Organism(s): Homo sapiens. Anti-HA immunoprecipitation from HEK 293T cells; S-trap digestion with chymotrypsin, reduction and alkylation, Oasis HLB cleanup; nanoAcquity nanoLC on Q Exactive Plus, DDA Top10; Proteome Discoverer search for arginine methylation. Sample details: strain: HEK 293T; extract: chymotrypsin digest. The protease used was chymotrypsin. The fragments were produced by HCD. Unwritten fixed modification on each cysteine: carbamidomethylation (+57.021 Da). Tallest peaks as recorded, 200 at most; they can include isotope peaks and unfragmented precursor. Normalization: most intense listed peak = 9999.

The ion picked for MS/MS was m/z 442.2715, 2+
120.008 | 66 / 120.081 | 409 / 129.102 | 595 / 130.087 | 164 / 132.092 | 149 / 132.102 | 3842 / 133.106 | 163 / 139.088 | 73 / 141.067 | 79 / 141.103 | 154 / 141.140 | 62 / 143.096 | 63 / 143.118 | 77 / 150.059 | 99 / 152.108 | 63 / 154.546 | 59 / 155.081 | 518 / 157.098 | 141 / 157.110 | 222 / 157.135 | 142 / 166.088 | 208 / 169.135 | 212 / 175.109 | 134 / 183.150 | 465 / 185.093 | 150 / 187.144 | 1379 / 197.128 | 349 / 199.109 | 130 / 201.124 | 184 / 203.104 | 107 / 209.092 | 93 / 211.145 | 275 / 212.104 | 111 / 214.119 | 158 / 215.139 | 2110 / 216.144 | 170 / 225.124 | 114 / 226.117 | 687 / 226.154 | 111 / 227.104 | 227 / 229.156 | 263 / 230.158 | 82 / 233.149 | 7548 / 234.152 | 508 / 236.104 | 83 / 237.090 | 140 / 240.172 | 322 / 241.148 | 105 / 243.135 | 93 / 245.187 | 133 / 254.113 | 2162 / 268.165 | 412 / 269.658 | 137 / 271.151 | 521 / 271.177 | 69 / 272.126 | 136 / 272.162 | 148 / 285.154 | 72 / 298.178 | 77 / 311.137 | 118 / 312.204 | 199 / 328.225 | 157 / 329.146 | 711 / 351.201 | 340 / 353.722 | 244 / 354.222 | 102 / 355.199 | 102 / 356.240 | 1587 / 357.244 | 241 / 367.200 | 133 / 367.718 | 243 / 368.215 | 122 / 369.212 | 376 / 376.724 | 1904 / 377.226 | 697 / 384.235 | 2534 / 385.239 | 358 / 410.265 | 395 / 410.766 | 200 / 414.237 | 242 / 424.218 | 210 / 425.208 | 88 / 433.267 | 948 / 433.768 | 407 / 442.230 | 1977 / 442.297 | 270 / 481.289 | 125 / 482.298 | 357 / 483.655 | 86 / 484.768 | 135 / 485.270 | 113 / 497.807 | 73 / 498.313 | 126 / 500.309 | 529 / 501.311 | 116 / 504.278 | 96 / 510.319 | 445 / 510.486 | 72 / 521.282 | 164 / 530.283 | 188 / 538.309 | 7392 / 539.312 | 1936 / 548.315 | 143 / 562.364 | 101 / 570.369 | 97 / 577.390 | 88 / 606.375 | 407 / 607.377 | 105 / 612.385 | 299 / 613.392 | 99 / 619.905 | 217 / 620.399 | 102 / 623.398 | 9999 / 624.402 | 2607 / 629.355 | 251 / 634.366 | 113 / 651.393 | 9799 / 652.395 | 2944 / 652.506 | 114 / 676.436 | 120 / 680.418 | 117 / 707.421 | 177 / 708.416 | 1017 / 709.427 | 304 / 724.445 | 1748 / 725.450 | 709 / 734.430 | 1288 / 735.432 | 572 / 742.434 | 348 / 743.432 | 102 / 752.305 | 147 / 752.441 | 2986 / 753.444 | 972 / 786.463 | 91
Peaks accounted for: 132.10 is y1 +L, 233.15 is y2 +T, 500.31 is y5 +PGI, 271.15 is b2 +RN, 384.24 is b3 +I, 481.29 is b4 +P, 241.15 is b4^2, 538.31 is b5 +G, 269.66 is b5^2, 651.39 is b6 +I, 752.44 is b7 +T, 376.72 is b7^2, 215.14 is y2-H2O, 328.23 is y3-H2O, 482.30 is y5-H2O, 521.28 is b5-NH3, 634.37 is b6-NH3, 734.43 is b7-H2O, 367.72 is b7-H2O^2, 356.24 is a3, 623.40 is a6, 724.45 is a7, 433.27 is p-H2O^2, 155.08 is internal PG, 183.15 is internal IP-CO, 211.15 is internal IP, 268.17 is internal IPG, 272.16 is internal GIT, 369.21 is internal PGIT, 133.11 is y1 13C, 216.14 is y2-H2O 13C, 234.15 is y2 13C, 357.24 is a3 13C, 377.23 is b7^2 13C, 385.24 is b3 13C, 433.77 is p-H2O^2 13C, 501.31 is y5 13C, 539.31 is b5 13C, 624.40 is a6 13C, 652.40 is b6 13C, 725.45 is a7 13C, 735.43 is b7-H2O 13C, 753.44 is b7 13C
Best match: RNIPGITL
ID confidence: high, 99%
Chemical formula: C39H70N12O11
Theoretical neutral mass: 882.5287 Da
Matched intensity: 76%
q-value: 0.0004
Protein match: Large ribosomal subunit protein uL4 (RPL4, P36578)
Organism: Homo sapiens
Precursor neutral mass: 882.528 Da